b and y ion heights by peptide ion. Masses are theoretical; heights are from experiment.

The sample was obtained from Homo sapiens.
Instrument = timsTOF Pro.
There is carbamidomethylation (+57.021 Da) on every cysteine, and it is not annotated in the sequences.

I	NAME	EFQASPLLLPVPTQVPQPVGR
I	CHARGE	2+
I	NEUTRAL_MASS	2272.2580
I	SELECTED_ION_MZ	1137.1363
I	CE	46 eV
Ion m/z, Intensity, assignment
405.177, 885, b3
563.246, 461, b5
653.373, 1000, y6
752.441, 516, y7
773.383, 385, b7
880.500, 231, y8
886.467, 777, b8
981.548, 246, y9
999.551, 885, b9
1078.600, 446, y10
1195.672, 385, b11
1274.722, 654, y12
1387.806, 516, y13
1500.890, 69, y14

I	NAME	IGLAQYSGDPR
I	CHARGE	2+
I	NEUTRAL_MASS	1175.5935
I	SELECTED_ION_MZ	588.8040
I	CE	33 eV
Ion m/z, Intensity, assignment
272.172, 549, y2
284.197, 154, b3
355.234, 97, b4
387.199, 128, y3
444.220, 107, y4
483.293, 60, b5
531.252, 144, y5
646.356, 43, b6
694.315, 1000, y6
733.388, 71, b7
790.409, 52, b8
822.374, 732, y7
893.411, 175, y8
905.436, 50, b9
1006.495, 225, y9
1063.517, 513, y10

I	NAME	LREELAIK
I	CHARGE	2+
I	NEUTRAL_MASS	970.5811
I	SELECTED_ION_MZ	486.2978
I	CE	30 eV
Ion m/z, Intensity, assignment
270.192, 551, b2
331.234, 344, y3
399.235, 432, b3
528.278, 1000, b4
641.362, 507, b5
702.403, 291, y6
712.399, 705, b6
825.483, 181, b7

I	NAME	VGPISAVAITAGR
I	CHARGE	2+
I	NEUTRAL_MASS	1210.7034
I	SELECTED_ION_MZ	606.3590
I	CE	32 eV
Ion m/z, Intensity, assignment
367.234, 415, b4
404.225, 313, y4
517.309, 400, y5
525.303, 186, b6
588.346, 238, y6
624.372, 183, b7
687.415, 794, y7
695.409, 203, b8
758.452, 348, y8
845.484, 1000, y9
958.568, 438, y10
1055.621, 136, y11
1112.642, 81, y12